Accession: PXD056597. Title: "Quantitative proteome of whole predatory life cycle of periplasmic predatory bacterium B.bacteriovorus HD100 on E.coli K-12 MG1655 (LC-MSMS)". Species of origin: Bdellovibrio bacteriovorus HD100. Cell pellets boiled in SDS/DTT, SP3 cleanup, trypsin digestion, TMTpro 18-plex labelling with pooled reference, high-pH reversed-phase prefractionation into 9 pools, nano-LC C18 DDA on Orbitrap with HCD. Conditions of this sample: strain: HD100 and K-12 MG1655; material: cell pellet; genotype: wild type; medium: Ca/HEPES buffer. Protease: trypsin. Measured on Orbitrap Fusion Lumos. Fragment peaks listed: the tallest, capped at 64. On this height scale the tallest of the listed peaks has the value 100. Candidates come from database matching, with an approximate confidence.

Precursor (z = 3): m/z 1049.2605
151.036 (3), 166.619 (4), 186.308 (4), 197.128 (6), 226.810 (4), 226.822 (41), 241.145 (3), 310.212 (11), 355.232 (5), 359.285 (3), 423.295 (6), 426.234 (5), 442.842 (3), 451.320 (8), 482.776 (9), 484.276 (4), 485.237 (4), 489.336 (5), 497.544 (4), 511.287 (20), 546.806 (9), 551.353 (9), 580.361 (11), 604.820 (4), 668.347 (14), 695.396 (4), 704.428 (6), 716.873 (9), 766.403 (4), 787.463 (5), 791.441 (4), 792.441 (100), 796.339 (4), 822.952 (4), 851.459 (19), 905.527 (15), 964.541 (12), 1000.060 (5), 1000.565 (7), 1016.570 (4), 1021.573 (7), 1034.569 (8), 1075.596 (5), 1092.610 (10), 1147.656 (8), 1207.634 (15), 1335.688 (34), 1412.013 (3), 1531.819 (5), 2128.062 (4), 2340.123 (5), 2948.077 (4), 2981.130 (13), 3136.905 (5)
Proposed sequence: [TMTpro]-IASGAM[Oxidation]LGADQPVILQLLEIPDEK[TMTpro] [almost certain]
Modified residues: a TMTpro tag on the N-terminus, oxidation on M6 and a TMTpro tag on K24 | Chemical formula: C128[13C]14H239N29[15N]4O43S | Monoisotopic mass: 3144.7601 Da | Error: -0.1 ppm | Intensity explained: 60% | Taxon: Bdellovibrio bacteriovorus | Measured neutral mass: 3144.760 Da
Assignments:
  451.320 y1
  580.361 y2
  695.396 y3
  792.441 y4
  905.527 y5
  1034.569 y6
  1147.656 y7
  489.336 b2
  704.428 b5
  851.459 b6
  964.541 b7
  1021.573 b8
  1092.610 b9
  1207.634 b10
  1335.688 b11
  1531.819 b13
  1016.570 y6-H2O
  787.463 b6-CH4SO
  197.128 internal PV
  310.212 internal PVI
  355.232 internal ILQ
  423.295 internal PVIL
  484.276 internal QLLE
  551.353 internal PVILQ